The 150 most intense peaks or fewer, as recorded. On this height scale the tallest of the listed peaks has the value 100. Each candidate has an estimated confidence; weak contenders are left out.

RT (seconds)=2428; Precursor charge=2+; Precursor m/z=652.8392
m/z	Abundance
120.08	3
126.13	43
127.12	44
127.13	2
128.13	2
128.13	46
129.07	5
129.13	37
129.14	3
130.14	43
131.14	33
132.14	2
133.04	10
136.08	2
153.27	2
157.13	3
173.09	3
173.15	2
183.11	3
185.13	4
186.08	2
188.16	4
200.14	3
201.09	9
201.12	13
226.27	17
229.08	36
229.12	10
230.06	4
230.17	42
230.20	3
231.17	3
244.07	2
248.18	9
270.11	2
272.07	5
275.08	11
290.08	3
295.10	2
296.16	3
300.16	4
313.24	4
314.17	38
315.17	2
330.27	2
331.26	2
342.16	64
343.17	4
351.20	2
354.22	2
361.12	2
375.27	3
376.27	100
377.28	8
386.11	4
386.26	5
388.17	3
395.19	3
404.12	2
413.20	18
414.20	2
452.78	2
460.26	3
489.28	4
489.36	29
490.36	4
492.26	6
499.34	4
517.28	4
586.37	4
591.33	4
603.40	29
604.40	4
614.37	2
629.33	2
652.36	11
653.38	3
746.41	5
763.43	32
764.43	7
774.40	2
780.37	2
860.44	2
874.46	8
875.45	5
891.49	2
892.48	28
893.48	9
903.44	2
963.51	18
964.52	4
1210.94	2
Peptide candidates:
- (+42.01)-ADLAEC(+57.02)NIK(+229.16) (prob. 0.99)
Formula: C52[13C]4H94N13[15N]O19S; Precursor error: -0.5 ppm; Intensity explained: 85%; Cleavages seen: 7 of 8; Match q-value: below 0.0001; Taxon: Homo sapiens; Precursor neutral mass: 1303.664 Da
Interpreted peaks: 126.13 tag reporter | 127.12 tag reporter | 127.13 tag reporter | 128.13 tag reporter | 128.13 tag reporter | 129.13 tag reporter | 129.14 tag reporter | 130.14 tag reporter | 131.14 tag reporter | 132.14 tag reporter isotope | 133.04 C(cam) immonium | 157.13 internal-LA-CO | 185.13 internal-LA | 201.09 a2 | 201.12 internal-DL-CO | 229.08 b2 | 229.12 internal-DL | 230.17 tag ion | 231.17 tag ion isotope | 272.07 internal-EC(+57.02)-H2O | 275.08 internal-C(+57.02)N | 290.08 internal-EC(+57.02) | 300.16 internal-DLA | 314.17 a3 | 315.17 a3 isotope | 342.16 b3 | 343.17 b3 isotope | 361.12 internal-AEC(+57.02) | 376.27 y1 | 377.28 y1 isotope | 386.11 internal-EC(+57.02)N-H2O | 388.17 internal-C(+57.02)NI | 395.19 b4-H2O | 404.12 internal-EC(+57.02)N | 413.20 b4 | 414.20 b4 isotope | 489.36 y2 | 490.36 y2 isotope | 586.37 y3-NH3 | 603.40 y3 | 604.40 y3 isotope | 746.41 y4-NH3 | 763.43 y4 | 764.43 y4 isotope | 874.46 y5-H2O | 875.45 y5-NH3 | 892.48 y5 | 893.48 y5 isotope | 963.51 y6 | 964.52 y6 isotope

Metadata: The biological source of the sample is Homo sapiens. Recorded for this sample: strain: SaOS-2; material: osteosarcoma cells; tmt mix: MST4 overexpression and empty vector control, three replicates each. Proteins were subjected to digestion with trypsin. MS2 spectra: HCD, acquired on Orbitrap Fusion.